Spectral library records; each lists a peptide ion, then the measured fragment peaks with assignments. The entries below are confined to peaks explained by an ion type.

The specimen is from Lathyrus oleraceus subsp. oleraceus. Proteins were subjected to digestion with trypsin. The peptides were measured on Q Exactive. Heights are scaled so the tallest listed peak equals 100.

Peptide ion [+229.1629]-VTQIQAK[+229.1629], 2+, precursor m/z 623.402
230.17,100 (tag ion)
301.24,19 (a1)
329.24,23 (b1)
376.28,11 (y1)
430.29,6 (b2)
447.31,17 (y2)
530.35,5 (a3)
540.33,7 (b3-18)
558.35,34 (b3)
575.37,13 (y3)
643.44,6 (a4)
671.43,14 (b4)
688.45,12 (y4)
799.49,21 (b5)
917.56,13 (y6)
Assignment confidence: high, 99%